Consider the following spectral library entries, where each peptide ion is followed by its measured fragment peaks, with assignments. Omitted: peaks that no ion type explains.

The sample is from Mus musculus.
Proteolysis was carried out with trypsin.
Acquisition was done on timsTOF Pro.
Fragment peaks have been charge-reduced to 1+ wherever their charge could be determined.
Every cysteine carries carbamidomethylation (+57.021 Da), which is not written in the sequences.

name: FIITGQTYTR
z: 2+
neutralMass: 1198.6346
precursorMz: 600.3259
|Peak m/z|Height|Annotation|
|-----|-----|-----|
|233.165|16|a2|
|261.158|8|b2|
|374.241|4|b3|
|422.203|4|y3-NH3|
|439.229|5|y3|
|540.279|13|y4|
|650.322|5|y5-H2O|
|651.309|4|y5-NH3|
|668.333|9|y5|
|725.356|62|y6|
|826.405|96|y7|
|921.482|7|y8-H2O|
|939.488|100|y8|
//
How sure: very strong

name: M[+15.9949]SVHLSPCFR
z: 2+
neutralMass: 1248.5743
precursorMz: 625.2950
|Peak m/z|Height|Annotation|
|-----|-----|-----|
|316.129|1|b3-H2O|
|334.142|4|b3|
|407.203|3|b4-CH4SO|
|443.205|4|a4|
|471.199|8|b4|
|520.287|3|b5-CH4SO|
|556.288|3|a5|
|579.270|11|y4|
|584.285|9|b5|
|607.315|2|b6-CH4SO|
|666.301|40|y5|
|671.317|5|b6|
|779.385|36|y6|
|899.421|1|y7-NH3|
|916.444|40|y7|
|928.400|1|b8|
|1015.513|8|y8|
|1084.532|3|y9-H2O|
|1102.546|6|y9|
|1249.579|100|prec|
//
How sure: very strong